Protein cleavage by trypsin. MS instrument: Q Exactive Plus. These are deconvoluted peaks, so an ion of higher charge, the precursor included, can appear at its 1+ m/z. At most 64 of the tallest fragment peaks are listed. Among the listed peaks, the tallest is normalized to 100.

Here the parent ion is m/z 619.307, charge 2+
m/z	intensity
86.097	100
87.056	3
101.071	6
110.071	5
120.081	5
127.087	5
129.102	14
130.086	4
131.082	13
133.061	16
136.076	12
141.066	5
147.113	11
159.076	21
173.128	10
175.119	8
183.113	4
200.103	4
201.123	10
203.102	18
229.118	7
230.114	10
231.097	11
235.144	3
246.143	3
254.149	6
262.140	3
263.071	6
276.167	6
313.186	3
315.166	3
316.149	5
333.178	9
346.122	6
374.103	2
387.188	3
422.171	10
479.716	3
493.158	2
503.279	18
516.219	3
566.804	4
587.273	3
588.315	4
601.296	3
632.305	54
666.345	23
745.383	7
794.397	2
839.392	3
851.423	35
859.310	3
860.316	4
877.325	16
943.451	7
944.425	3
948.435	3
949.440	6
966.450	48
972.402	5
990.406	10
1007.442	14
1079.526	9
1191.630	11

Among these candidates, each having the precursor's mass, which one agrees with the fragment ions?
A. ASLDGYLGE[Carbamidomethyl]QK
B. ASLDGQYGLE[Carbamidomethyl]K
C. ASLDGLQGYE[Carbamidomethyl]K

B

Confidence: fairly high, 90%
Matched peaks:
* 86.10 = immonium L/I
* 966.45 = y8
* 851.42 = y7
* 666.35 = y5
* 159.08 = b2
* 503.28 = y4
* 129.10 = y1-H2O
* 131.08 = a2
* 136.08 = immonium Y
* 147.11 = y1
* 173.13 = internal SL-CO
* 201.12 = internal SL
* 333.18 = y2
* 1079.53 = y9
* 229.12 = internal LD
* 254.15 = b3-H2O
* 101.07 = immonium Q
* 949.44 = y8-NH3
* 141.07 = b2-H2O
* 316.15 = y2-NH3
* 130.09 = y1-NH3
* 183.11 = internal SL-H2O
* 315.17 = y2-H2O
* 387.19 = b4
* 948.44 = y8-H2O
* 794.40 = y6